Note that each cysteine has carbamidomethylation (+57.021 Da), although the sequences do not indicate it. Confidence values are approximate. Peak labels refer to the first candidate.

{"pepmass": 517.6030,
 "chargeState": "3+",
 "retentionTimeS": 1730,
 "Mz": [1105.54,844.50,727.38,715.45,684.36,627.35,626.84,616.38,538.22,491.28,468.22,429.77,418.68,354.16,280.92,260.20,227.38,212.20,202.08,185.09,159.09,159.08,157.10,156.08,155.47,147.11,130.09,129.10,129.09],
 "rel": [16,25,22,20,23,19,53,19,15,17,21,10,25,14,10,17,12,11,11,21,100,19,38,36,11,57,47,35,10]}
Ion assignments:
147.11 y1
260.20 y2
616.38 y5
715.45 y6
844.50 y7
491.28 y8²⁺
626.84 y11²⁺
727.38 y13²⁺
185.09 b2
354.16 b7²⁺
418.68 b8²⁺
468.22 b9²⁺
1105.54 b11
129.10 y1-H2O
130.09 y1-NH3
157.10 a2
202.08 internal-SN
159.09 imm W
Best candidate: PSNPSSHEVVAWIK
Confidence: 0.99
Backbone bonds with an ion: 10 of 13
Species: Saccharomyces cerevisiae
Neutral mass: 1549.787 Da

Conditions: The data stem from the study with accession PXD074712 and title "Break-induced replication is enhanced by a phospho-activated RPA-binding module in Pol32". The study covers Escherichia coli and Saccharomyces cerevisiae. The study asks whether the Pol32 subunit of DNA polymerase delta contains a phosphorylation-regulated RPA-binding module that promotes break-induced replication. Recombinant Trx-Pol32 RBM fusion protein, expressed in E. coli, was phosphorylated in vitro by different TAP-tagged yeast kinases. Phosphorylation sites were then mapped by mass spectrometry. Sample details: material: recombinant Trx-Pol32 RBM (aa 248-264) fusion protein expressed in E. coli; treatment: in vitro kinase reaction with TAP-tagged Cka2. Protease: trypsin. These are HCD spectra acquired on Orbitrap Exploris 480.